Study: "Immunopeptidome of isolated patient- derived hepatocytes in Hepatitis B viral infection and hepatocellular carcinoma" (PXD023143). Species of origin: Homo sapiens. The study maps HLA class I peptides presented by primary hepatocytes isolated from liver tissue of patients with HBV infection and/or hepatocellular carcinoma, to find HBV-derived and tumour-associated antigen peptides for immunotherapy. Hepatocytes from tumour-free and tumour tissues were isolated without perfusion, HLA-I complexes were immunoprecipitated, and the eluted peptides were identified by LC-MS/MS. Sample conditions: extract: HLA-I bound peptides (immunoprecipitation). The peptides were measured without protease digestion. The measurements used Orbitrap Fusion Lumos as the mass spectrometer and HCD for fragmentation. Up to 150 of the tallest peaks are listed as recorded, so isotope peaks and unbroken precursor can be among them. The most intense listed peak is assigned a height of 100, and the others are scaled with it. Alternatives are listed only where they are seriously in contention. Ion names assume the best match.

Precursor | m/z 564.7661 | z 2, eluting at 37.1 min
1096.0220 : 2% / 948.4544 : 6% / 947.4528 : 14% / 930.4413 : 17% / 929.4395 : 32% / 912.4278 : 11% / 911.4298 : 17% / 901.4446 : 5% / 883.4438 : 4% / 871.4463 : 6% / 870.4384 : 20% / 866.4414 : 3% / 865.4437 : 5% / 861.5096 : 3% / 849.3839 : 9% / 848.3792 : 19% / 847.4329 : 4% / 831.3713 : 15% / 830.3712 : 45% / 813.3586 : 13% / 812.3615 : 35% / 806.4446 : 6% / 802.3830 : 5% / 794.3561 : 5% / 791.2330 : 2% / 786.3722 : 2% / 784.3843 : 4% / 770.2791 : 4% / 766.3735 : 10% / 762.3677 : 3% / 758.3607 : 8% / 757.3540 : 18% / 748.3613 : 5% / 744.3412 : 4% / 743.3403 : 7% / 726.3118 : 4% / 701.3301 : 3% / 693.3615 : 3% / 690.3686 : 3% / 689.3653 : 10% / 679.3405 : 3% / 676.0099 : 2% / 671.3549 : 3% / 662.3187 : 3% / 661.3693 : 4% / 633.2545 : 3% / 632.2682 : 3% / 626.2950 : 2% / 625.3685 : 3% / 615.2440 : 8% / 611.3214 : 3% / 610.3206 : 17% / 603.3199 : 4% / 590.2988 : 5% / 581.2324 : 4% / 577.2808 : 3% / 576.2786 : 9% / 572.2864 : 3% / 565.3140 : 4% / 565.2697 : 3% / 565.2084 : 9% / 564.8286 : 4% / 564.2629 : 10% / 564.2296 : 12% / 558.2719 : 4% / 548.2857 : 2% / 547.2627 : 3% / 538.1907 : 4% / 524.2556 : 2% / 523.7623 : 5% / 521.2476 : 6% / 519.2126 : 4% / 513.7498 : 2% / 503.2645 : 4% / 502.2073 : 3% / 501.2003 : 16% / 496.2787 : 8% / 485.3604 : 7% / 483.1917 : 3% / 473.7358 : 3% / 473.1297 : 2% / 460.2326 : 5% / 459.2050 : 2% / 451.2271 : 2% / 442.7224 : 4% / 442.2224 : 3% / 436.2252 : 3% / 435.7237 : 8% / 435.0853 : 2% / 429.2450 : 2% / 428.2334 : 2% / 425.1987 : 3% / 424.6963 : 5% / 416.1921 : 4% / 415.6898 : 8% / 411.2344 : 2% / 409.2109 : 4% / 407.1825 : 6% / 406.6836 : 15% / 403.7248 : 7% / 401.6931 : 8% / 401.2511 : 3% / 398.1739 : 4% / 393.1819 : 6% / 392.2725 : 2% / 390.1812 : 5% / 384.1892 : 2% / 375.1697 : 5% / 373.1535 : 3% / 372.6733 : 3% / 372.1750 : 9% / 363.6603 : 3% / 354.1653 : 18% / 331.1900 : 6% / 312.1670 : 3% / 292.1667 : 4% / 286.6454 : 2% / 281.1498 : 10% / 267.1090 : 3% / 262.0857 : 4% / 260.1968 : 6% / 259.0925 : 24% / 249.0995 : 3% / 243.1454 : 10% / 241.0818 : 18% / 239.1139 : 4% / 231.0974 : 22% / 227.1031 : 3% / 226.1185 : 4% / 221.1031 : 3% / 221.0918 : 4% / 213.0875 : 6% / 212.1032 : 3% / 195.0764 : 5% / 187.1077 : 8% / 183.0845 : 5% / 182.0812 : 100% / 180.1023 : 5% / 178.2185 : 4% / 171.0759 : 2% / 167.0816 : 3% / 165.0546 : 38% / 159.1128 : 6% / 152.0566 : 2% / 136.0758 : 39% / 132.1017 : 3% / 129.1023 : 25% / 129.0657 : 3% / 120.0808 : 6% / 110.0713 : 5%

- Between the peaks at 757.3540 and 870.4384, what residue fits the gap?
  Taking the difference yields 113.0844, in agreement with leucine or isoleucine (L/I), residue mass 113.0841.

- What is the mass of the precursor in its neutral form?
  1127.518 Da = 2 × (m/z − 1.00728).

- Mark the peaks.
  [(182.0812, "y1 +Y"), (281.1498, "y2 +V"), (496.2787, "y4 +KS"), (610.3206, "y5 +N"), (757.3540, "y6 +M[+15.9949]"), (870.4384, "y7 +L"), (435.7237, "y7²⁺"), (259.0925, "b2 +EE"), (372.1750, "b3 +L"), (519.2126, "b4 +M[+15.9949]"), (633.2545, "b5 +N"), (848.3792, "b7 +KS"), (424.6963, "b7²⁺"), (947.4528, "b8 +V"), (693.3615, "y6-CH4SO"), (806.4446, "y7-CH4SO"), (403.7248, "y7-CH4SO²⁺"), (241.0818, "b2-H2O"), (354.1653, "b3-H2O"), (501.2003, "b4-H2O"), (615.2440, "b5-H2O"), (743.3403, "b6-H2O"), (784.3843, "b7-CH4SO"), (830.3712, "b7-H2O"), (415.6898, "b7-H2O²⁺"), (929.4395, "b8-H2O"), (231.0974, "a2"), (159.1128, "internal-SV-CO"), (187.1077, "internal-SV"), (243.1454, "internal-NK"), (262.0857, "internal-M[+15.9949]N"), (375.1697, "internal-LM[+15.9949]N"), (390.1812, "internal-M[+15.9949]NK"), (429.2450, "internal-NKSV"), (503.2645, "internal-LM[+15.9949]NK"), (136.0758, "Imm-Y"), (183.0845, "y1 13C"), (416.1921, "b7-H2O²⁺ 13C"), (425.1987, "b7²⁺ 13C"), (436.2252, "y7²⁺ 13C"), (502.2073, "b4-H2O 13C"), (611.3214, "y5 13C"), (744.3412, "b6-H2O 13C"), (758.3607, "y6 13C"), (831.3713, "b7-H2O 13C"), (849.3839, "b7 13C"), (871.4463, "y7 13C"), (930.4413, "b8-H2O 13C"), (948.4544, "b8 13C")]

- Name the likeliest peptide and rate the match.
  EELM[+15.9949]NKSVY - 99%

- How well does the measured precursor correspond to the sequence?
  Since the calculated m/z is 564.7657, the error works out to +0.7 ppm.

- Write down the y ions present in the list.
  y1, y2, y4, y5, y6 and y7.

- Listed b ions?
  b2, b3, b4, b5, b7 and b8.

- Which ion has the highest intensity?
  Assignment for m/z 182.0812: y1, i.e. the last residue (Y), charge 1+.